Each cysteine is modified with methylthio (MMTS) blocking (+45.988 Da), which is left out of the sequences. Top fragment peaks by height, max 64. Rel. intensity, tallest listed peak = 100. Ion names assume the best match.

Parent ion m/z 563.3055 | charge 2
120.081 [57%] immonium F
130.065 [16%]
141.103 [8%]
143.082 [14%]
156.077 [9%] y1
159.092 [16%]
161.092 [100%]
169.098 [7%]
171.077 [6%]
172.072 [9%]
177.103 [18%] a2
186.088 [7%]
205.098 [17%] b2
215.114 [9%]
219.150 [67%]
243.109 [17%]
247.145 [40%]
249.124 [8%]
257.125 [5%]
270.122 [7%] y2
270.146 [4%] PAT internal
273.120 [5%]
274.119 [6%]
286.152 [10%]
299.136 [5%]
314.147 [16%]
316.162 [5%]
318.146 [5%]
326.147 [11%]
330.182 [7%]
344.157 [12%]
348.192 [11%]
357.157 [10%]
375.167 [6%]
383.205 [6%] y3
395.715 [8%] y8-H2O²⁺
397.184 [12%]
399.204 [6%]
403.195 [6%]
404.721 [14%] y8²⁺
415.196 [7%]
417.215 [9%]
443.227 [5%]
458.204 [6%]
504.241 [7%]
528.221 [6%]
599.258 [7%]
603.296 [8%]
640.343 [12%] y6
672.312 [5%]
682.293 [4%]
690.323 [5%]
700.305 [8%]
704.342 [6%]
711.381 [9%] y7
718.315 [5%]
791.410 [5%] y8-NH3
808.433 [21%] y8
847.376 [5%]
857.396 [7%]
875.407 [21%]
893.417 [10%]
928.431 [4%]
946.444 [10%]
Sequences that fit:
1) GFLPATGVLNH 0.99
Modifications: none
Theoretical neutral mass: 1124.5978 Da
Precursor error: -1.2 ppm
Matched intensity: 24%
Neutral mass: 1124.596 Da

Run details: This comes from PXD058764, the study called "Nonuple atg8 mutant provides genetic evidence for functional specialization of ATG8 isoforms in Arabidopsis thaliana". In terms of species, the sample is from Arabidopsis thaliana. Sample conditions: strain: Col-0; material: seedlings, 7-day-old; extract: streptavidin pull-down of biotinylated proteins, on-bead trypsin digest. Peptides were produced with trypsin as the protease. The instrument was Orbitrap Exploris 480, and the fragmentation method was HCD.